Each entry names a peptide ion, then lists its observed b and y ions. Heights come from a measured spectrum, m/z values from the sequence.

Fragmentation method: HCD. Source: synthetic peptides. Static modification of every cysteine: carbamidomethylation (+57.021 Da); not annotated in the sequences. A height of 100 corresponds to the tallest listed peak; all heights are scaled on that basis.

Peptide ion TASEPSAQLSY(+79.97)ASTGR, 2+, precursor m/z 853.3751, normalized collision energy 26
<pre>
[173.092, 7] = b2;
[175.119, 1] = y1;
[232.140, 2] = y2;
[260.124, 4] = b3;
[333.188, 2] = y3;
[389.167, 8] = b4;
[420.220, 4] = y4;
[486.219, 1] = b5;
[491.257, 6] = y5;
[573.251, 1] = b6;
[644.289, 3] = b7;
[659.295, 100] = y12²⁺;
[723.817, 6] = y13²⁺;
[734.287, 5] = y6;
[767.333, 8] = y14²⁺;
[772.347, 3] = b8;
[802.851, 1] = y15²⁺;
[821.319, 18] = y7;
[885.431, 3] = b9;
[934.403, 17] = y8;
[1062.462, 5] = y9;
[1133.499, 6] = y10;
[1220.531, 5] = y11;
[1317.583, 42] = y12;
[1533.658, 2] = y14
</pre>

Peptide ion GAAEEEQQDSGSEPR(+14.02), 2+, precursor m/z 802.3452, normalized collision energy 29
<pre>
[129.066, 12] = b2;
[189.135, 5] = y1;
[200.103, 32] = b3;
[286.187, 100] = y2;
[329.146, 30] = b4;
[415.230, 16] = y3;
[445.204, 1] = y8²⁺;
[458.188, 23] = b5;
[502.262, 13] = y4;
[509.233, 4] = y9²⁺;
[559.283, 41] = y5;
[573.755, 2] = y10²⁺;
[587.231, 26] = b6;
[638.276, 5] = y11²⁺;
[646.315, 69] = y6;
[702.797, 8] = y12²⁺;
[715.289, 20] = b7;
[738.316, 9] = y13²⁺;
[761.342, 96] = y7;
[843.348, 12] = b8;
[889.401, 92] = y8;
[958.375, 10] = b9;
[1017.460, 81] = y9;
[1045.407, 3] = b10;
[1146.502, 70] = y10;
[1189.460, 3] = b12;
[1275.545, 44] = y11;
[1318.503, 6] = b13;
[1404.587, 9] = y12;
[1475.625, 1] = y13
</pre>

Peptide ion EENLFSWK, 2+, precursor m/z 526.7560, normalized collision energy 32
<pre>
[147.113, 35] = y1;
[259.092, 14] = b2;
[333.192, 44] = y2;
[373.135, 8] = b3;
[420.224, 99] = y3;
[462.235, 3] = y7²⁺;
[486.219, 1] = b4;
[567.293, 100] = y4;
[680.377, 20] = y5;
[794.420, 29] = y6;
[923.462, 4] = y7
</pre>

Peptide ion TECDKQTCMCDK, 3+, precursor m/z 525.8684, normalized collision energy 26
<pre>
[147.113, 2] = y1;
[231.098, 23] = b2;
[262.140, 2] = y2;
[357.124, 1] = y5²⁺;
[391.128, 1] = b3;
[407.648, 2] = y6²⁺;
[422.170, 4] = y3;
[535.725, 5] = y8²⁺;
[553.211, 6] = y4;
[593.238, 10] = y9²⁺;
[634.250, 1] = b5;
[673.254, 100] = y10²⁺;
[713.242, 6] = y5;
[737.775, 12] = y11²⁺;
[814.289, 5] = y6;
[942.348, 2] = y7
</pre>

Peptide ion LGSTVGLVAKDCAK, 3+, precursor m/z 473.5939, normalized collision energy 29
<pre>
[147.113, 10] = y1;
[171.113, 23] = b2;
[218.150, 3] = y2;
[258.145, 6] = b3;
[346.673, 2] = y6²⁺;
[378.181, 11] = y3;
[396.208, 7] = y7²⁺;
[452.750, 6] = y8²⁺;
[458.261, 1] = b5;
[481.260, 33] = y9²⁺;
[493.208, 11] = y4;
[515.282, 3] = b6;
[530.795, 32] = y10²⁺;
[581.318, 20] = y11²⁺;
[621.302, 14] = y5;
[624.834, 40] = y12²⁺;
[653.345, 100] = y13²⁺;
[692.340, 38] = y6;
[791.408, 32] = y7;
[904.492, 10] = y8;
[961.514, 45] = y9;
[1060.582, 8] = y10
</pre>

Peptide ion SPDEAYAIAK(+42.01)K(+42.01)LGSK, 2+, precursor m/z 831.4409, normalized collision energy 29
<pre>
[147.113, 6] = y1;
[185.092, 15] = b2;
[234.145, 9] = y2;
[291.166, 33] = y3;
[300.119, 34] = b3;
[404.250, 29] = y4;
[429.162, 44] = b4;
[500.199, 58] = b5;
[574.356, 33] = y5;
[581.845, 1] = y10²⁺;
[663.262, 22] = b6;
[734.299, 31] = b7;
[744.461, 38] = y6;
[787.925, 9] = y14²⁺;
[815.499, 100] = y7;
[847.383, 15] = b8;
[918.420, 6] = b9;
[928.583, 75] = y8;
[999.620, 100] = y9;
[1088.526, 4] = b10;
[1162.683, 88] = y10;
[1233.720, 41] = y11;
[1258.631, 3] = b11;
[1362.763, 12] = y12;
[1371.715, 3] = b12;
[1477.790, 14] = y13
</pre>

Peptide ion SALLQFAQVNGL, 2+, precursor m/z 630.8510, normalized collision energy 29
<pre>
[132.102, 33] = y1;
[159.076, 17] = b2;
[189.123, 46] = y2;
[272.160, 100] = b3;
[303.166, 26] = y3;
[385.245, 34] = b4;
[402.235, 7] = y4;
[513.303, 18] = b5;
[530.293, 16] = y5;
[601.330, 12] = y6;
[660.372, 26] = b6;
[731.409, 26] = b7;
[748.399, 13] = y7;
[859.467, 19] = b8;
[876.457, 9] = y8;
[958.536, 13] = b9;
[1072.579, 6] = b10;
[1129.600, 7] = b11
</pre>

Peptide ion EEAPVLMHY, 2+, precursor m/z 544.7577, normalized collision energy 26
<pre>
[182.081, 2] = y1;
[259.092, 19] = b2;
[319.140, 13] = y2;
[330.130, 6] = b3;
[380.197, 100] = y6²⁺;
[415.715, 19] = y7²⁺;
[450.181, 14] = y3;
[480.236, 8] = y8²⁺;
[563.265, 30] = y4;
[662.333, 12] = y5;
[759.386, 60] = y6;
[830.423, 23] = y7;
[959.466, 1] = y8
</pre>

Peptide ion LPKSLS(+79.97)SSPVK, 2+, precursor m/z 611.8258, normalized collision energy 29
<pre>
[147.113, 20] = y1;
[211.144, 13] = b2;
[246.181, 2] = y2;
[339.239, 9] = b3;
[343.234, 16] = y3;
[426.271, 4] = b4;
[506.757, 26] = y9²⁺;
[539.355, 4] = b5;
[555.284, 100] = y10²⁺;
[684.296, 10] = y6;
[797.380, 9] = y7;
[880.418, 5] = b8;
[884.412, 39] = y8;
[1012.507, 23] = y9;
[1076.539, 6] = b10;
[1109.560, 6] = y10
</pre>